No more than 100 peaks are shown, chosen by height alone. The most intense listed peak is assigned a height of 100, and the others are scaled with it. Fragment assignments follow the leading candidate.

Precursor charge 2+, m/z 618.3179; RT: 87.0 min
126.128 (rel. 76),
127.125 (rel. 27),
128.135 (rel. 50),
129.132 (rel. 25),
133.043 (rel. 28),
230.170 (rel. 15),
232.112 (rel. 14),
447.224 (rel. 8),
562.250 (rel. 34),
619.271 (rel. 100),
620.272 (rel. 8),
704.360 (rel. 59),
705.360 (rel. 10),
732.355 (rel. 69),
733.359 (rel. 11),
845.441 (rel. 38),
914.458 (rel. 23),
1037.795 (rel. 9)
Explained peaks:
m/z 447.224: b2 +[TMT6plex]-GC[Carbamidomethyl]
m/z 562.250: b3 +D
m/z 732.355: b5 +GI
m/z 845.441: b6 +L
m/z 704.360: a5
m/z 133.043: immonium C(cam)
m/z 230.170: tag ion
m/z 126.128: reporter ion
m/z 127.125: reporter ion
m/z 128.135: reporter ion
m/z 129.132: reporter ion
m/z 705.360: a5 isotope
m/z 733.359: b5 isotope
Candidates, best first:
- [TMT6plex]-GC[Carbamidomethyl]DGILC[Carbamidomethyl]VL [almost certain, 99%]
Chemical formula: C49[13C]4H91N12[15N]O16S2 | Share of listed intensity explained: 75% | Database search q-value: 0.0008 | Protein match: Glyoxylate reductase/hydroxypyruvate reductase (grhprb, F1QYH7) | Precursor neutral mass: 1234.621 Da | Specificity: one end was not made by the enzyme

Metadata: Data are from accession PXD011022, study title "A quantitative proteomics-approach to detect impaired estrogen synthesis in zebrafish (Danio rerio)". The biological material was derived from Danio rerio. Cleaved with trypsin. Which instrument? Q Exactive.